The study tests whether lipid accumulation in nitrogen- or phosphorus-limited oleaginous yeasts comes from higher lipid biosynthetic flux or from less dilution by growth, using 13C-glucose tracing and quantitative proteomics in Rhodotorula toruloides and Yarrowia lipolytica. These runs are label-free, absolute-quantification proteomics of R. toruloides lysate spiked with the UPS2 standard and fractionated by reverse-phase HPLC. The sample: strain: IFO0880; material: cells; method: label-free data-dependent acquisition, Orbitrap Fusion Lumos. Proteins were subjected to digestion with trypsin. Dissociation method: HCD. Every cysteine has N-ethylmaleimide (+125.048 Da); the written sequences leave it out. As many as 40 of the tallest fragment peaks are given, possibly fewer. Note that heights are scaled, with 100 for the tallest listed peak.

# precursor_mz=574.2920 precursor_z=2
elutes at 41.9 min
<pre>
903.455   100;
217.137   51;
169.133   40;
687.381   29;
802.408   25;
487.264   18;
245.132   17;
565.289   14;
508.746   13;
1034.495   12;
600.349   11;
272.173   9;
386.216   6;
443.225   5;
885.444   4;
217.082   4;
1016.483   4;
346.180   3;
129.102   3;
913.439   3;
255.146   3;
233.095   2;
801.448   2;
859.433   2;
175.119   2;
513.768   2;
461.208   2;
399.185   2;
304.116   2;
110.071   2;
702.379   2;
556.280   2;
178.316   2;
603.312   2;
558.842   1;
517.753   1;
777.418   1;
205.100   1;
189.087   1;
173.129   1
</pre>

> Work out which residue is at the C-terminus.
R = arginine.

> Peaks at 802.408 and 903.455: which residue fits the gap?
A residue mass of 101.048, that of threonine (T), matches the observed gap of 101.047.

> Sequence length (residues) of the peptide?
It has 10 residues.

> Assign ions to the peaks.
175.12 -> y1+; 272.17 -> y2+; 386.22 -> y3+; 487.26 -> y4+; 600.35 -> y5+; 687.38 -> y6+; 802.41 -> y7+; 903.46 -> y8+; 1034.50 -> y9+; 517.75 -> y9++; 245.13 -> b2+; 346.18 -> b3+; 461.21 -> b4+; 255.15 -> y2-NH3+; 885.44 -> y8-H2O+; 443.23 -> y8-H2O++; 1016.48 -> y9-H2O+; 508.75 -> y9-H2O++; 217.14 -> a2+; 565.29 -> prec-H2O++; 189.09 -> int(TD-CO); 205.10 -> int(MT-CO); 217.08 -> int(TD); 233.10 -> int(MT); 304.12 -> int(TDS)

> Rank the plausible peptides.
LMTDSLTNPR, 99%

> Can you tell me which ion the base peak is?
m/z 903.455 = y8+; the last 8 residues (TDSLTNPR), charge 1+.